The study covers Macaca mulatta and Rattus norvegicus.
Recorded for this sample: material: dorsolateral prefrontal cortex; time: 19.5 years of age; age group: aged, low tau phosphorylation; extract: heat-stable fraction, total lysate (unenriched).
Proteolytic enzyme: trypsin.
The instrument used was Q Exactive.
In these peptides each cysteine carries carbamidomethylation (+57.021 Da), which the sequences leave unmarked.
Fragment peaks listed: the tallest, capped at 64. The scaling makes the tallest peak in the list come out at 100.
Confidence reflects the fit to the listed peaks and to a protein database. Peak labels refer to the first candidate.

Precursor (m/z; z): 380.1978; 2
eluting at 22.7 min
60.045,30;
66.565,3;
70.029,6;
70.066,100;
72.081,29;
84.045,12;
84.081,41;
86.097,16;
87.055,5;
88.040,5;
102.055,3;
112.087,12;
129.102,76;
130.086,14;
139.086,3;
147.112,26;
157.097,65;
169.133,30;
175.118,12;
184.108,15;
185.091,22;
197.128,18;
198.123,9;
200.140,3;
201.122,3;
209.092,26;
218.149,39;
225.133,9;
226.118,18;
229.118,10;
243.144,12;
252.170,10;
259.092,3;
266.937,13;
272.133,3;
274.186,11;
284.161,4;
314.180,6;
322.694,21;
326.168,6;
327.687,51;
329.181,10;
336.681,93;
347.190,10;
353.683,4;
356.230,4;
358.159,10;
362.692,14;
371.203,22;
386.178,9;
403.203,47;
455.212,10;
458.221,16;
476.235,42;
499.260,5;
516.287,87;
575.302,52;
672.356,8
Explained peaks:
- y1 +K, 147.112
- y2 +A, 218.149
- y3 +E, 347.190
- y4 +E, 476.235
- y5 +V, 575.302
- y6 +P, 672.356
- y6 2+, 336.681
- b2 +SP, 185.091
- b3 +V, 284.161
- y1-H2O, 129.102
- y1-NH3, 130.086
- y2-H2O, 200.140
- y2-NH3, 201.122
- y3-H2O, 329.181
- y4-H2O, 458.221
- a1, 60.045
- a2, 157.097
- internal PV-CO, 169.133
- internal PV, 197.128
- internal VE, 229.118
- internal EE, 259.092
- internal PVE, 326.168
- internal VEE, 358.159
- internal PVEE, 455.212
- imm. P, 70.066
- imm. V, 72.081
- imm. E-H2O, 84.045
- imm. K-NH3, 84.081
- imm. E, 102.055
Candidate sequences: {"SPVEEAK": "99%"}
Mods: none | Formula: C32H54N8O13 | Calculated mass: 758.3810 Da | Share of listed intensity explained: 63% | Bond coverage: 6 of 6 | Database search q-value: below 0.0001 | Stretches of unproven order: none